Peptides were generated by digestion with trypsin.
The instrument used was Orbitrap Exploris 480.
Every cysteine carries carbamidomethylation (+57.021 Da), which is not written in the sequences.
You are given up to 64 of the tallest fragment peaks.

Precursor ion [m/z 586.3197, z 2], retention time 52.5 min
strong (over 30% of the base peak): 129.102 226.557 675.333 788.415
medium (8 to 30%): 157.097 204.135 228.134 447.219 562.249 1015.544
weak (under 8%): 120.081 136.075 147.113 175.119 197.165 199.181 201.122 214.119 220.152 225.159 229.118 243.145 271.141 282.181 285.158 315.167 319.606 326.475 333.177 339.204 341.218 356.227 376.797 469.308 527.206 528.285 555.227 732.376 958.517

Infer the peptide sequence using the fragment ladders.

Converting the precursor at m/z 586.3197 (2+) to neutral mass gives 1170.625 Da.

From the C-terminus, the y series, with water plus one proton (19.018) as its origin:
y1 147.113: +128.095 = K
y2 204.135: +57.022 = G
y3 333.177: +129.042 = E
y4 447.219: +114.042 = N
y5 562.249: +115.030 = D
y6 675.333: +113.084 = L/I
y7 788.415: +113.082 = L/I
y9 958.517: +170.102 = a gap that may be A + V, or G + L/I (this step gives no order)
y10 1015.544: +57.027 = G
Gap between the last y ion and the whole peptide (MH+): 156.09 = a gap that may be R, or G + V (this step gives no order)

The b ions, taken from the N-terminus, build up from a proton (1.007):
b 157.097: +156.090 = a gap that may be R, or G + V (this step gives no order)
b 214.119: +57.022 = G
b 271.141: +57.022 = G

Across the two ladders, b 271.141 to the complement of y 788.415: 113.08 = L/I

Result: {156.090}GGLLLDNEGK, incomplete where a mass is shown. Leu and Ile weigh the same, so both are written L.

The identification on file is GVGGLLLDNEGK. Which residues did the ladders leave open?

GV accounts for the 156.090 gap (calc. 156.090).
Its calculated mass is 1170.624 Da, and the precursor gives 1170.625.

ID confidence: confident, 99%
Annotated peaks:
147.113 y1
204.135 y2
333.177 y3
447.219 y4
562.249 y5
675.333 y6
788.415 y7
958.517 y9
1015.544 y10
157.097 b2
214.119 b3
271.141 b4
315.167 y3-18
129.102 a2
243.145 a4
201.122 LD-28 internal
228.134 GGL internal
229.118 LD internal
341.218 GGLL internal